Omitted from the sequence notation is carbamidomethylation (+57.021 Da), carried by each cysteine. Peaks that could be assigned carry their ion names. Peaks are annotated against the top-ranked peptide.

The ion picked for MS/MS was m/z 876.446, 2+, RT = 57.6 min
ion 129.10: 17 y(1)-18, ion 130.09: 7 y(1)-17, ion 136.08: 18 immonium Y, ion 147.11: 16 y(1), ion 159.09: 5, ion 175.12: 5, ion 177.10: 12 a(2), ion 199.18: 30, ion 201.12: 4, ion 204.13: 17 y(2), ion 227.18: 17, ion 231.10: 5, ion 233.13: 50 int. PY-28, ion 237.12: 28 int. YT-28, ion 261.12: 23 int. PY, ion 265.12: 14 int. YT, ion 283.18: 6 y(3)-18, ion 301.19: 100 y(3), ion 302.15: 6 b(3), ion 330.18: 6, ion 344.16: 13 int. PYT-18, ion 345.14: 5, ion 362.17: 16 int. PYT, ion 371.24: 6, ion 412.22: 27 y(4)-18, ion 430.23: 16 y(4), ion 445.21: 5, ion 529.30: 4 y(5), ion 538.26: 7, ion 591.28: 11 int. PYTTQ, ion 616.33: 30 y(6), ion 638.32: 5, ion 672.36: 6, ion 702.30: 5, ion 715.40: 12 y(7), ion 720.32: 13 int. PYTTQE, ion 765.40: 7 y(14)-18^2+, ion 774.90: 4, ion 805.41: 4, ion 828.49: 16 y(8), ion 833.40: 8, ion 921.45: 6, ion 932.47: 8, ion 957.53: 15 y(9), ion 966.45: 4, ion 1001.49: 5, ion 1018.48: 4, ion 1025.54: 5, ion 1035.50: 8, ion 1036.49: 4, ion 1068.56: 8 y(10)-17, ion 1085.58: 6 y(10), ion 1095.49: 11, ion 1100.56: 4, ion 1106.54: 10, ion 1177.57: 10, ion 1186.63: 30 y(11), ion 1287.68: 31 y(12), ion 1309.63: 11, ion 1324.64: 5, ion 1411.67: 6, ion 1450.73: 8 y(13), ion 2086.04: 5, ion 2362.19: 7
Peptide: GFPYTTQELVSVEPGK (0.99)
Formula: C80H122N18O26
Calculated monoisotopic mass: 1750.8778 Da
Intensity explained: 71%
Backbone bonds with an ion: 13 of 15
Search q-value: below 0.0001
Order taken from the database: G1-P3

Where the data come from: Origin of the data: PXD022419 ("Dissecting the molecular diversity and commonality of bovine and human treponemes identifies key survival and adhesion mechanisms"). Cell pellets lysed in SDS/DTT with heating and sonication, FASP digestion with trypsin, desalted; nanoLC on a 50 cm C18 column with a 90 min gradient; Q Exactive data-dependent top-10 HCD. Sample conditions: organism: Treponema phagedenis; material: cell pellet. The protease used was trypsin. Instrument = Q Exactive.